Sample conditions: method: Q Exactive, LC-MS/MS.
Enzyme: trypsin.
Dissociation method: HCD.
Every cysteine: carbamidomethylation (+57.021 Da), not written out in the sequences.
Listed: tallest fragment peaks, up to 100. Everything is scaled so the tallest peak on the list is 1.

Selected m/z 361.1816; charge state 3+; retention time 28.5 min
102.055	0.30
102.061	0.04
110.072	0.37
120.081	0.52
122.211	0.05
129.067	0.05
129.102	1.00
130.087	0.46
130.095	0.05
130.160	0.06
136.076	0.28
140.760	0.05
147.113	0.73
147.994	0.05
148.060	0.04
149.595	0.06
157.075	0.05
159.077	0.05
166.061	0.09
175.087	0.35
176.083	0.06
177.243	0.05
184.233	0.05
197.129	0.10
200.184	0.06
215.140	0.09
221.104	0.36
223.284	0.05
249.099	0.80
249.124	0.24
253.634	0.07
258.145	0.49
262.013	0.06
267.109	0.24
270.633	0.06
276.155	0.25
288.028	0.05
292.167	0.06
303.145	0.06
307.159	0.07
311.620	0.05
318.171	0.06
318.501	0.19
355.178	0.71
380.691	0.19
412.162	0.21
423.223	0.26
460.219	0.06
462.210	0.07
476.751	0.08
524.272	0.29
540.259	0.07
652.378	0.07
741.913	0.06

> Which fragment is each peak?
129.102: y1-H2O; 249.099: b2-H2O; 147.113: y1; 355.178: precursor-H2O+++; 120.081: Imm-F; 258.145: y2-H2O; 130.087: y1-NH3; 110.072: Imm-H; 102.055: a1; 524.272: y4; 136.076: Imm-Y; 423.223: y3; 276.155: y2; 267.109: b2; 249.124: int(TF); 412.162: b3-H2O; 476.751: y7++; 253.634: y4-H2O++; 540.259: b4-H2O; 318.171: y5-NH3++; 292.167: int(YK); 270.633: b4-H2O++

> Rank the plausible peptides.
EHYKTFEK - 0.99

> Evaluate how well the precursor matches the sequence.
Calculated m/z 361.1819 implies an error of -1.0 ppm.

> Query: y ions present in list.
y1, y2, y3, y4 and y7.